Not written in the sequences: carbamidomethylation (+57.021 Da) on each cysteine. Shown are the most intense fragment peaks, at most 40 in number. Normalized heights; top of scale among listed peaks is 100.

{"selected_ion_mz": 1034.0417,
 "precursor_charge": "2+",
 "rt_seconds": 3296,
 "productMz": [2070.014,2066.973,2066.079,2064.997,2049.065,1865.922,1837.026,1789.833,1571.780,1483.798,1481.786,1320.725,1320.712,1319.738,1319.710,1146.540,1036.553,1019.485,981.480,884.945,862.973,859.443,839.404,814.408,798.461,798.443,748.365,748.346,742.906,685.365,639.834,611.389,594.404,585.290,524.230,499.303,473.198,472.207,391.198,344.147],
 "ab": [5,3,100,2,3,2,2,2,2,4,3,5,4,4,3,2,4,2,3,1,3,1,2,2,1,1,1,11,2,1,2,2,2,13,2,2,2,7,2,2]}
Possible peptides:
#1 DDIQLYPNPVSDVLHITK [fairly high]
PTMs: none; Molecular formula: C93H147N23O30; Intensity explained: 19%; Source protein: T9SS C-terminal target domain-containing protein (D1632_15930, A0A3M7L8W7); Protein's organism: Chryseobacterium nematophagum; Measured neutral mass: 2066.069 Da; Residues the ladder does not order: P7-V13, L14-K18
What each peak is: 344.147 b3, 472.207 b4, 585.290 b5, 611.389 y5, 748.346 b6, 798.443 y14++, 1319.738 y12, 1837.026 y16

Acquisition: The sample was sourced from Chryseobacterium nematophagum. Recorded for this sample: material: culture supernatant (secreted proteins); genotype: wild type; time: overnight culture; extract: TCA precipitation. Digested with trypsin. Spectrometer: timsTOF HT.